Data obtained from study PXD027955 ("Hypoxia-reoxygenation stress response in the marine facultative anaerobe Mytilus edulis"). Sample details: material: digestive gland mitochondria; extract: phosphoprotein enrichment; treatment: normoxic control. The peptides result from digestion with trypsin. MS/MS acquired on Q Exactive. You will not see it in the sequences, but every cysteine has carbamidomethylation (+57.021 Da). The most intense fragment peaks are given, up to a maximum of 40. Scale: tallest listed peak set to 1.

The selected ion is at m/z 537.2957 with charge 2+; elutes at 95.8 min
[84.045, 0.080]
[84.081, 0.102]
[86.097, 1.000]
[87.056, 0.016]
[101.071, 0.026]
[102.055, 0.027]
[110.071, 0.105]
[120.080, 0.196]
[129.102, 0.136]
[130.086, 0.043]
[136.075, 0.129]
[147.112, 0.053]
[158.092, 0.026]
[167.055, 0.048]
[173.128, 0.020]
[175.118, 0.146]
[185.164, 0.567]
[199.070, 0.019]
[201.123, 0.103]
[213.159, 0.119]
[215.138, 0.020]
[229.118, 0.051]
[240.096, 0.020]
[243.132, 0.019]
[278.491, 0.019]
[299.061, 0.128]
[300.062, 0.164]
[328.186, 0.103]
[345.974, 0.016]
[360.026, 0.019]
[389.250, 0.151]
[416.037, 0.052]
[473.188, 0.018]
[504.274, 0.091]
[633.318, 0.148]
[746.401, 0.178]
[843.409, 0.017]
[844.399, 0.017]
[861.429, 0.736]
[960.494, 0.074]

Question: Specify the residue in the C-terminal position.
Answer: It is arginine (R).

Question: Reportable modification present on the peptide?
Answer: Negative.

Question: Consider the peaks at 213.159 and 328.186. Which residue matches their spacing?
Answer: Observed 115.027, residue mass 115.027, matched to aspartate (D).

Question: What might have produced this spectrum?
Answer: LVDIEDLTR [99%]

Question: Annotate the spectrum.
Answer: 84.045 -> imm E-H2O, 86.097 -> imm L/I, 102.055 -> imm E, 158.092 -> y1-NH3, 175.118 -> y1, 185.164 -> a2, 201.123 -> internal-DI-CO, 213.159 -> b2, 215.138 -> internal-LT, 229.118 -> internal-DI, 243.132 -> internal-IE, 328.186 -> b3, 389.250 -> y3, 473.188 -> internal-DIED, 504.274 -> y4, 633.318 -> y5, 746.401 -> y6, 844.399 -> y7-NH3, 861.429 -> y7, 960.494 -> y8

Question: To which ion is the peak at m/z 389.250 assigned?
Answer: The signal at m/z 389.250 corresponds to y3, namely the last 3 residues (LTR), charge 1+.

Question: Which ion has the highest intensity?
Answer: For m/z 86.097, the assignment is imm L/I: the immonium ion of leucine or isoleucine.

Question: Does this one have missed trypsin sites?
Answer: Zero.